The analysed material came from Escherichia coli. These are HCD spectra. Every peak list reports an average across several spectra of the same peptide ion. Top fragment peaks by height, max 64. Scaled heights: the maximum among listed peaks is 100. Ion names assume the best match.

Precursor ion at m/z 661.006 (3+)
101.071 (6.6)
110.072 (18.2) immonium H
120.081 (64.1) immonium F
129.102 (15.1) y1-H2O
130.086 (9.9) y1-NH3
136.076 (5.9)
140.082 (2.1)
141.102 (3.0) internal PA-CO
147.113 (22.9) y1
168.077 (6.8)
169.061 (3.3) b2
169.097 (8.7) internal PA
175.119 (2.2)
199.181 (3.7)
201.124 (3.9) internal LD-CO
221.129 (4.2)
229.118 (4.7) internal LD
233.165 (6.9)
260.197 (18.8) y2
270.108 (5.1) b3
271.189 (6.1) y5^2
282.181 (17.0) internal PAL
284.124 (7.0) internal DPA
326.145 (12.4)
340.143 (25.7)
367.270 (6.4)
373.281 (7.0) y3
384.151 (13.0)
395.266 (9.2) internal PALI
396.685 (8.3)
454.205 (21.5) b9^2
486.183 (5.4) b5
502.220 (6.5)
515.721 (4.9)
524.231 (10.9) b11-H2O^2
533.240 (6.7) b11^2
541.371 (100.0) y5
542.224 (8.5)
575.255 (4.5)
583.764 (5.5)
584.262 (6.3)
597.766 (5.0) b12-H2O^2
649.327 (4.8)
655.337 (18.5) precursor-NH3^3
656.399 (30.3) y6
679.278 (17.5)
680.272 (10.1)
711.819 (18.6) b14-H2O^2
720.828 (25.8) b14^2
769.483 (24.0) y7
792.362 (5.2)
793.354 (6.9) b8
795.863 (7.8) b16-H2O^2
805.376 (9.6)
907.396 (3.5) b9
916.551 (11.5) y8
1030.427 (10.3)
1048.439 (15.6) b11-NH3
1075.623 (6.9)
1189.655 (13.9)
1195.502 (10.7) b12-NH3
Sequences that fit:
- Q[Gln->pyro-Glu]GTDTGHLNGTFLDPALIK [0.99]
Modified residues: cyclisation to pyroglutamate on Q1
Bonds covered: 12 of 18
Residues whose order the peaks leave open: Q1-G2, D4-T5, G6-L8, G10-T11, P15-A16